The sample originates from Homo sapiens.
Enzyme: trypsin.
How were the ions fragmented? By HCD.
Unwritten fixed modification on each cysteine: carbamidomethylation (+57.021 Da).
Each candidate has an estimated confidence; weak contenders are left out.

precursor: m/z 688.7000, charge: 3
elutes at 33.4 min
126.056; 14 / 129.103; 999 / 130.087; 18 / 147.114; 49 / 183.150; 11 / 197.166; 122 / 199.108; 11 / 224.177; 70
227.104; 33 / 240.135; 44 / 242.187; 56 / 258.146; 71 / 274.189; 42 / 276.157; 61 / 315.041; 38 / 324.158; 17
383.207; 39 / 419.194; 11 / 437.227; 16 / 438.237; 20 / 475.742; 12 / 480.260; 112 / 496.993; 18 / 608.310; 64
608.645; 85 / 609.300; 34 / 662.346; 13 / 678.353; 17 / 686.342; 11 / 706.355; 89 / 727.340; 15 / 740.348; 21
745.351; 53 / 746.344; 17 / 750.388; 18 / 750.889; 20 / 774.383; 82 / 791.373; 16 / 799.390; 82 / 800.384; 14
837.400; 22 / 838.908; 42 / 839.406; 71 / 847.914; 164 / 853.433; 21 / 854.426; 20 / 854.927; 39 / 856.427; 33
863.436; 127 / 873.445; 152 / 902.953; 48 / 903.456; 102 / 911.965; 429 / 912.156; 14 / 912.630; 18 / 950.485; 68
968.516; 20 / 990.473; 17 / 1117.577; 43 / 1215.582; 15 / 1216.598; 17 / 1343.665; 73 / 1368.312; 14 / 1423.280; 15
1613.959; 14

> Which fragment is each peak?
y1	147.114
y2	276.157
y5	662.346
y7	873.445
y7^2	437.227
y9	1117.577
y11	1343.665
y12^2	750.388
y14^2	863.436
y15^2	911.965
y15^3	608.310
y16^2	968.516
b2	242.187
y1-H2O	129.103
y1-NH3	130.087
y2-H2O	258.146
y7-NH3	856.427
y14-H2O^2	854.426
y14-NH3^2	854.927
y15-H2O^2	902.953
y15-NH3^2	903.456
b2-H2O	224.177
b16-H2O^2	950.485
PPE internal	324.158
PER internal	383.207
PPER internal	480.260
PERPE internal	609.300
PPERPE internal	706.355
PNRTEE internal	727.340
PERPEM internal	740.348
y15^3 isotope	608.645
y12^2 isotope	750.889

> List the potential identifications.
KIPPERPEMLPNRTEEK, probability 0.90